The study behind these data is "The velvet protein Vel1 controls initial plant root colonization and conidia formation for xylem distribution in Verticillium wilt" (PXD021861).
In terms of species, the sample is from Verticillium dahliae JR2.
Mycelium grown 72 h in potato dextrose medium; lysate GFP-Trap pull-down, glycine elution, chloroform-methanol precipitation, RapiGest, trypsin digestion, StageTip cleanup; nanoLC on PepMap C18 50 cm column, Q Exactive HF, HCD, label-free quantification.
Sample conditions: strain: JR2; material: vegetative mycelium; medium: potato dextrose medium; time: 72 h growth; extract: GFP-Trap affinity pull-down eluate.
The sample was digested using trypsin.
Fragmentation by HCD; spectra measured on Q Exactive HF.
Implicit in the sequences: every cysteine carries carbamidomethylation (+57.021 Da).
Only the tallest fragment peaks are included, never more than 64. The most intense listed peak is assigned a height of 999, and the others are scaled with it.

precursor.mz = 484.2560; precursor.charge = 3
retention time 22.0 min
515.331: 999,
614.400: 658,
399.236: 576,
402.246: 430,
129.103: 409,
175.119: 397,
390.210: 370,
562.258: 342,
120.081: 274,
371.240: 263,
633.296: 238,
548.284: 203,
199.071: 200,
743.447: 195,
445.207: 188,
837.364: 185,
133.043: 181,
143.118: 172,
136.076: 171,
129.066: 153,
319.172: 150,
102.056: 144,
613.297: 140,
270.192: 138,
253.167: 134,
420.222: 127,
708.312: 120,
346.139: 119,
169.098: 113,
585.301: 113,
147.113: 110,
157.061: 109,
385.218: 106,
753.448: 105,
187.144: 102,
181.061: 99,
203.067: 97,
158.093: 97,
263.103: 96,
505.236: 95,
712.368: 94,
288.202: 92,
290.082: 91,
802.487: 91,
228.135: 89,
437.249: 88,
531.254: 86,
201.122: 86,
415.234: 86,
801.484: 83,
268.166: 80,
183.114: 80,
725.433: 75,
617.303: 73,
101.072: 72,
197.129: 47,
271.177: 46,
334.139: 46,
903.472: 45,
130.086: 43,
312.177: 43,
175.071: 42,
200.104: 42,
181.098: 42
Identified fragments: 175.119 -> y1 +R, 288.202 -> y2 +L, 402.246 -> y3 +N, 515.331 -> y4 +I, 614.400 -> y5 +V, 743.447 -> y6 +E, 903.472 -> y7 +C, 420.222 -> b4, 548.284 -> b5 +Q, 708.312 -> b6 +C, 837.364 -> b7 +E, 158.093 -> y1-17, 270.192 -> y2-18, 271.177 -> y2-17, 385.218 -> y3-17, 725.433 -> y6-18, 531.254 -> b5-17, 101.072 -> immonium Q, 102.056 -> immonium E, 133.043 -> immonium C(cam), 136.076 -> immonium Y
First choice: KYGAQCEVINLR
How sure: confident
Modified residues: only the fixed ones | Molecular formula: C62H103N19O19S | Theoretical neutral mass: 1449.7398 Da | Error: +4.4 ppm | Bond coverage: 8 of 11 | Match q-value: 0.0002 | Protein's organism: Verticillium dahliae